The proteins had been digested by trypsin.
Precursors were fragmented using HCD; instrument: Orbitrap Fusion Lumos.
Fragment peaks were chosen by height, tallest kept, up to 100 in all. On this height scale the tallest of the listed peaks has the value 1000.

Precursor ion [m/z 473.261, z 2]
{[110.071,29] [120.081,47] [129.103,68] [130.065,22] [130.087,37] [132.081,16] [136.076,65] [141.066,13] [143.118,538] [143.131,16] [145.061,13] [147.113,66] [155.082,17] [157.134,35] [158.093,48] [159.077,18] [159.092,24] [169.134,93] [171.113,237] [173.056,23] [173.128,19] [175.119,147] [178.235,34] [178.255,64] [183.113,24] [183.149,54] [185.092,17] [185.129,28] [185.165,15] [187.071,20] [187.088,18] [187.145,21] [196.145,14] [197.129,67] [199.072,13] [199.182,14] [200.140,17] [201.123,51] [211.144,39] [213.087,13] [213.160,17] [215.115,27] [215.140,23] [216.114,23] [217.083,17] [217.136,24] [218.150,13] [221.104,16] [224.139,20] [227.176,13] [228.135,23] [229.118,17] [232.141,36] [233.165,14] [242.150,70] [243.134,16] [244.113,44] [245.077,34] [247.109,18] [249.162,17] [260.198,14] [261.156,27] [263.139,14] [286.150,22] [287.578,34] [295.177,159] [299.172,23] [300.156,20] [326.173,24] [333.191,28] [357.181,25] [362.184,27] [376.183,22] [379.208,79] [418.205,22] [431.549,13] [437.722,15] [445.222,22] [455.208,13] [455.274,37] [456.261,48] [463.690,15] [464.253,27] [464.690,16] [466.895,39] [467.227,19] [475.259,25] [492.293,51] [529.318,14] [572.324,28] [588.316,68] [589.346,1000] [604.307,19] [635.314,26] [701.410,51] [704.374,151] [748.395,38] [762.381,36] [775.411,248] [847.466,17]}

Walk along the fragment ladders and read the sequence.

The neutral mass calculated from the precursor m/z 473.261 and charge 2+ is 944.507 Da.

y ions: C-terminus first, starting mass water plus a proton (19.018):
y1 175.119: +156.101 = R
y2 232.141: +57.022 = G
y3 379.208: +147.067 = F
y4 492.293: +113.085 = L/I
y5 589.346: +97.053 = P
y6 704.374: +115.028 = D
y7 775.411: +71.037 = A
Delta (MH+ - last y): 170.10 = a gap (could be A + V, or G + L/I, in either order)

b ladder (N-terminus first), start = proton (1.007):
b2 171.113: +170.106 = a gap (could be A + V, or G + L/I, in either order)
b3 242.150: +71.037 = A
b4 357.181: +115.031 = D

Together the steps give <gap 170.106>ADPLFGR, with each open stretch written as its mass. L = Leu or Ile.

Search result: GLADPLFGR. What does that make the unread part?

GL accounts for the 170.106 gap (calc. 170.106).
The peptide's calculated mass is 944.508 Da.

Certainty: 99%
Fragment annotation:
mz,ion
175.119,y1
232.141,y2
379.208,y3
492.293,y4
589.346,y5
295.177,y5++
704.374,y6
775.411,y7
171.113,b2
242.150,b3
357.181,b4
158.093,y1-NH3
215.115,y2-NH3
362.184,y3-NH3
572.324,y5-NH3
224.139,b3-H2O
143.118,a2
464.253,precursor-H2O++
157.134,int. LA-CO
159.077,int. AD-CO
183.149,int. PL-CO
185.092,int. DP-CO
185.129,int. LA
187.071,int. AD
211.144,int. PL
213.087,int. DP
300.156,int. LAD
326.173,int. DPL
120.081,F immonium